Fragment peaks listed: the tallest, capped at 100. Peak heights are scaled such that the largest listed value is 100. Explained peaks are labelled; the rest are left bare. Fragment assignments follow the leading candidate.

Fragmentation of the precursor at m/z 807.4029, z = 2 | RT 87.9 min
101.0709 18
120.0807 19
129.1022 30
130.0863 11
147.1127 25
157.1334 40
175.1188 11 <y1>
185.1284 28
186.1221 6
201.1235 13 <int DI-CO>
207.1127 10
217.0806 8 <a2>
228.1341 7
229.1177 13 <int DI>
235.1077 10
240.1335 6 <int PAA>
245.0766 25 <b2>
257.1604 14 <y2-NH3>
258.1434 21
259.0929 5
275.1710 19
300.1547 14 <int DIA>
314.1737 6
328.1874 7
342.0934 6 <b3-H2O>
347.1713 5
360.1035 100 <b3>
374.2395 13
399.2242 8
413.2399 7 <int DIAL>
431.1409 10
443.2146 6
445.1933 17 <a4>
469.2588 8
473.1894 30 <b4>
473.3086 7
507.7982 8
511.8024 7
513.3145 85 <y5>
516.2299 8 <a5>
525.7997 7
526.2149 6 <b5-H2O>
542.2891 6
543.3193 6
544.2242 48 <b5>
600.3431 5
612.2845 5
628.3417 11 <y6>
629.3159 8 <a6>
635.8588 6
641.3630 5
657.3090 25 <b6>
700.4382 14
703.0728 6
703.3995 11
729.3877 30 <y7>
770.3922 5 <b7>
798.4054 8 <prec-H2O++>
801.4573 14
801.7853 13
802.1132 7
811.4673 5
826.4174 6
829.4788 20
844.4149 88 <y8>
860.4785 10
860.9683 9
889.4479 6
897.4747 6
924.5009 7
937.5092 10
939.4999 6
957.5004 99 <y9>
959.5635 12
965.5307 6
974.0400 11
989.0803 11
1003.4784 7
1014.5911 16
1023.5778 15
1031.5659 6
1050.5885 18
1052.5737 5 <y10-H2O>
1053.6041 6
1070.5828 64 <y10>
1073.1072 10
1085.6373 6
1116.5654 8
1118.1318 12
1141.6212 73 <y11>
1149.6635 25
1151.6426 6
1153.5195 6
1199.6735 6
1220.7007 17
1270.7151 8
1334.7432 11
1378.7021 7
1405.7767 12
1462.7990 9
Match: DEDIALLDTDPAAVR
Probability: 0.99
Molecular formula: C68H112N18O27; Calculated mass: 1612.7944 Da; Precursor error: -2.0 ppm; Explained intensity: 52%; Bond coverage: 10 of 14; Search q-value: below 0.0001; Taxon: Bacteroides intestinalis; Precursor neutral mass: 1612.791 Da; Residues whose order the peaks leave open: D1-E2, P11-V14
Probable co-eluting peptide: AIEEPLRQIVANAGKEGAVVVQK (3+, m/z 807.13): y1 147.1127, b2 185.1284, y2 275.1710, y3 374.2395, b4 443.2146, y4 473.3086, y7 700.4382, y8 829.4788, b8 937.5092, y10 1014.5911, b9 1050.5885, y11 1085.6373, b10 1149.6635, y12 1199.6735, b11 1220.7007, y13 1270.7151, b12 1334.7432, b13 1405.7767, b14 1462.7990

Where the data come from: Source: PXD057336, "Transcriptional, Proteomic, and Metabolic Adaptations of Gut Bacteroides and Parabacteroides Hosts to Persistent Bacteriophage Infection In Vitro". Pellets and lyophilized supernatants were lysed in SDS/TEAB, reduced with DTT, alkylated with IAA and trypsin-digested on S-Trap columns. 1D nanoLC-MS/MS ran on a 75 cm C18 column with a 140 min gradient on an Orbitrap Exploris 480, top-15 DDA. Protease used: trypsin. Instrument: Orbitrap Exploris 480; fragmentation: HCD.